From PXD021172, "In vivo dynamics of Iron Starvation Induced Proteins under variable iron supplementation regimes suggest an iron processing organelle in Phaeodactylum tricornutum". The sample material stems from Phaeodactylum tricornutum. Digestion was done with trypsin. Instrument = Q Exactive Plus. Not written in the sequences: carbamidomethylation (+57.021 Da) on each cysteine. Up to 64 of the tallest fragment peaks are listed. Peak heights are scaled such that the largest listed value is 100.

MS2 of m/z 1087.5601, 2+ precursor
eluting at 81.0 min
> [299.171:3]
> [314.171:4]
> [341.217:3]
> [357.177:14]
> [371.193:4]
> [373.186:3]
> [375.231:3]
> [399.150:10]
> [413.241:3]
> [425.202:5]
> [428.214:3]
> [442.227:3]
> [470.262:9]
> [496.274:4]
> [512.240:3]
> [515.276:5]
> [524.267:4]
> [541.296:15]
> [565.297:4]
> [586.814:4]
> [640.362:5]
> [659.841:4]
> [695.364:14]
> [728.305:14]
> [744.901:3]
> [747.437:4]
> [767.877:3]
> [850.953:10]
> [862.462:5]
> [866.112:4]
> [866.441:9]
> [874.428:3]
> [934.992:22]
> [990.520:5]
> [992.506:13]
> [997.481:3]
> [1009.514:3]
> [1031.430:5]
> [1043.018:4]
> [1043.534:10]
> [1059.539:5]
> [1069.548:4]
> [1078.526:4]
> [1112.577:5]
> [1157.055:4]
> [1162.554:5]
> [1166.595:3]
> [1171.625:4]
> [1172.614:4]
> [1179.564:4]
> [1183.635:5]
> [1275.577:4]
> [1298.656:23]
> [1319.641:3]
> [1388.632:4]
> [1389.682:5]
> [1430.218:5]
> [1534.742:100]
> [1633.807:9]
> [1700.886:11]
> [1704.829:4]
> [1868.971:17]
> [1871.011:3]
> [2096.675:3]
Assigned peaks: internal-ELA 314.171, b3 357.177, internal-QEL 371.193, internal-PFQ 373.186, internal-ELAV 413.241, internal-QELA 442.227, b4 470.262, b5-NH3 524.267, b5 541.296, b6 640.362, y13^2+ 767.877, y8 990.520, b10 1069.548, y10 1162.554, b11-H2O 1166.595, y13 1534.742, y14 1633.807, y15 1704.829
Candidate sequences:
1. VQELAVPFQGDELEDMLLK (high, 90%)
PTMs: none; Elemental formula: C97H156N22O32S; Mass error: +3.7 ppm; Explained intensity: 40%; Cleavages seen: 7 of 18; Measured neutral mass: 2173.106 Da